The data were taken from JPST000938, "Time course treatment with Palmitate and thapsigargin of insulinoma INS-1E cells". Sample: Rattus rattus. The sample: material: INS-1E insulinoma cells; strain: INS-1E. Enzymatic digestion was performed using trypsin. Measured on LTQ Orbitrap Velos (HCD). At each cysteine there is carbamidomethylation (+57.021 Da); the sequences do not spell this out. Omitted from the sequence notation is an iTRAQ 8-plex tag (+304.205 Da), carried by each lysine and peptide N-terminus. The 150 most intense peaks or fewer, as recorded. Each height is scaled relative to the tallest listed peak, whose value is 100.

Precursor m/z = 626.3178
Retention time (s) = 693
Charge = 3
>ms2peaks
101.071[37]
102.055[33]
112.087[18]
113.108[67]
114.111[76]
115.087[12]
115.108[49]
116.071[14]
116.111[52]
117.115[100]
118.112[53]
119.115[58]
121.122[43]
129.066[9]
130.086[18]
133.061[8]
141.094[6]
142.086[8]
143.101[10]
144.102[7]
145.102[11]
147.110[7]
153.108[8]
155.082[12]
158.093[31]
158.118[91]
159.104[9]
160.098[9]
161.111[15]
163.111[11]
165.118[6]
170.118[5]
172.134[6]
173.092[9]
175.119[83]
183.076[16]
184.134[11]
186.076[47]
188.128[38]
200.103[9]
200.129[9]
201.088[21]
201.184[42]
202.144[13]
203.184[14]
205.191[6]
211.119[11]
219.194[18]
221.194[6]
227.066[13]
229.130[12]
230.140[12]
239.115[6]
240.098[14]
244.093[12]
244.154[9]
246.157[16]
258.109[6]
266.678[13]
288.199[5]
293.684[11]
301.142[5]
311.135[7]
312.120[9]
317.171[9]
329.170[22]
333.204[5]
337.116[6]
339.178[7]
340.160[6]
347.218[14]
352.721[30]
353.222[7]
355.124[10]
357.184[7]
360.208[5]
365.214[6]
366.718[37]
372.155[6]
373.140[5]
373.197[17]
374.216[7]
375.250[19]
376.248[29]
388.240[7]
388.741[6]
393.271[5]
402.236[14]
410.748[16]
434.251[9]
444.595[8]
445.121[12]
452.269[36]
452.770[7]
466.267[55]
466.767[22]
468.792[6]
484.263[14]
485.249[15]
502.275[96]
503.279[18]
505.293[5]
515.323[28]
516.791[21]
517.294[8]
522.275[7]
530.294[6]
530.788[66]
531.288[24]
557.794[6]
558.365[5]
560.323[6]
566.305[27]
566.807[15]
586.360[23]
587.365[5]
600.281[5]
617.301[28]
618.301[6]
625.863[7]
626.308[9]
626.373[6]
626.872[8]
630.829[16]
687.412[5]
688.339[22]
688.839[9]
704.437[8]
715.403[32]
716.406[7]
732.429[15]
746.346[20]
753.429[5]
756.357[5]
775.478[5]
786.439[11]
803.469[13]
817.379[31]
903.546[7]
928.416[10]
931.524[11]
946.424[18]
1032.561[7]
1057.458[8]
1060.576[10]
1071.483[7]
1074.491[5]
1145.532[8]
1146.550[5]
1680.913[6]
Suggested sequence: ARAEAQEAEDQQAR
Assignment confidence: 99%
Could also be: none found
PTMs: only the fixed ones | Intensity explained: 64% | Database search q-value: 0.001 | Observed mass: 1875.932 Da | Order not fixed by the main ion series: A3-E4
Identified fragments: immonium Q = 101.071 | immonium E = 102.055 | immonium R-NH3 = 112.087 | reporter = 113.108 | reporter = 114.111 | reporter = 115.108 | reporter = 116.111 | reporter = 117.115 | reporter = 118.112 | reporter = 119.115 | reporter = 121.122 | y1-NH3 = 158.093 | internal AE-CO = 173.092 | y1 = 175.119 | internal AE-H2O = 183.076 | internal AQ = 200.103 | internal AE = 201.088 | y2-NH3 = 229.130 | internal QE-H2O = 240.098 | internal DQ = 244.093 | y2 = 246.157 | internal QE = 258.109 | b2²⁺ = 266.678 | b3-NH3²⁺ = 293.684 | internal EDQ-H2O = 355.124 | y3-NH3 = 357.184 | b4²⁺ = 366.718 | internal DQQ = 372.155 | internal EDQ = 373.140 | y3 = 374.216 | b1 = 376.248 | b5²⁺ = 402.236 | b6²⁺ = 466.267 | b6²⁺ M+1 = 466.767 | y4-H2O = 484.263 | y4-NH3 = 485.249 | y4 = 502.275 | y4 M+1 = 503.279 | b2-NH3 = 515.323 | b7-NH3²⁺ = 522.275 | b7²⁺ = 530.788 | b7²⁺ M+1 = 531.288 | b8-NH3²⁺ = 557.794 | b8²⁺ = 566.305 | b8²⁺ M+1 = 566.807 | b3-NH3 = 586.360 | b3-NH3 M+1 = 587.365 | y5-NH3 = 600.281 | y5 = 617.301 | y5 M+1 = 618.301 | b9²⁺ = 630.829 | b10²⁺ = 688.339 | b10²⁺ M+1 = 688.839 | a4 = 704.437 | b4-NH3 = 715.403 | b4-NH3 M+1 = 716.406 | b4 = 732.429 | y6 = 746.346 | a5 = 775.478 | b5-NH3 = 786.439 | b5 = 803.469 | y7 = 817.379 | y8-H2O = 928.416 | b6 = 931.524 | y8 = 946.424 | a7 = 1032.561 | y9-NH3 = 1057.458 | b7 = 1060.576 | y9 = 1074.491 | y10 = 1145.532 | y10 M+1 = 1146.550